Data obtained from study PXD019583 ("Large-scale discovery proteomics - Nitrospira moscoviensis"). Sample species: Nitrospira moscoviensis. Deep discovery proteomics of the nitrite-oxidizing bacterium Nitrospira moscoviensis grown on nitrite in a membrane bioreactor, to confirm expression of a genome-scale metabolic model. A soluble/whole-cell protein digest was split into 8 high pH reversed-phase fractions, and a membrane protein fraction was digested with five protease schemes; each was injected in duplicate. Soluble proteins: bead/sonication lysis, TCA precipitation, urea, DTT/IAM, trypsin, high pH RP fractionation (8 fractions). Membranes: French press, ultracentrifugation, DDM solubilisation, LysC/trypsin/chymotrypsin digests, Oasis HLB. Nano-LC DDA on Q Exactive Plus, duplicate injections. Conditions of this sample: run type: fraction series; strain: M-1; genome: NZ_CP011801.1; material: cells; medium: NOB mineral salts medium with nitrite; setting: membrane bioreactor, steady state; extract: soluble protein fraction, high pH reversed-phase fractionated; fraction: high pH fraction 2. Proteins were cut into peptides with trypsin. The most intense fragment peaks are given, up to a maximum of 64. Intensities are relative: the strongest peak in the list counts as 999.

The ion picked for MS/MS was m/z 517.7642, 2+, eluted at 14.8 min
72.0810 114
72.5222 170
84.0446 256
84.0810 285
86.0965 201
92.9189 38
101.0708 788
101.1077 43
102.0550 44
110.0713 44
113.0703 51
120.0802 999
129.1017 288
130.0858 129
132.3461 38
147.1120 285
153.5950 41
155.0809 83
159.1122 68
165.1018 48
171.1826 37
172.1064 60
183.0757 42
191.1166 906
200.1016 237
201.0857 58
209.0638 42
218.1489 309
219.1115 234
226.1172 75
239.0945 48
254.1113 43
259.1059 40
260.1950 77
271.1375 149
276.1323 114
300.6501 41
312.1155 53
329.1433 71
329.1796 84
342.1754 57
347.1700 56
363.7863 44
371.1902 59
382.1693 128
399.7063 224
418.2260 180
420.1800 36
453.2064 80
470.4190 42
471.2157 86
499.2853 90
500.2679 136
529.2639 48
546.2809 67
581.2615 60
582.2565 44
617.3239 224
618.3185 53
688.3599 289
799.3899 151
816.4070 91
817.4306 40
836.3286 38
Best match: AFQAAQAEAK
How sure: 99%
Runners-up: none close
PTMs: none; Elemental formula: C45H71N13O15; Precursor mass error: -5.2 ppm; Bond coverage: 7 of 9; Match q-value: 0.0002; Source protein: Biotin carboxylase (accC, A0A0K2GCB2); Residues: 180-189; Protein's organism: Nitrospira moscoviensis
Interpreted peaks: 84.0446 imm. E-H2O; 84.0810 imm. K-NH3; 101.0708 imm. Q; 101.1077 imm. K; 102.0550 imm. E; 120.0802 imm. F; 129.1017 y1-H2O; 130.0858 y1-NH3; 147.1120 y1; 172.1064 internal-QA-CO; 183.0757 internal-AE-H2O; 191.1166 a2; 200.1016 internal-QA; 201.0857 internal-AE; 218.1489 y2; 219.1115 b2; 271.1375 internal-QAA; 276.1323 internal-FQ; 300.6501 y6-NH3++; 329.1433 internal-QAE; 329.1796 y3-H2O; 342.1754 internal-AAQA; 347.1700 b3; 399.7063 y8-H2O++; 418.2260 y4; 529.2639 y5-NH3; 546.2809 y5; 617.3239 y6; 688.3599 y7; 799.3899 y8-NH3; 816.4070 y8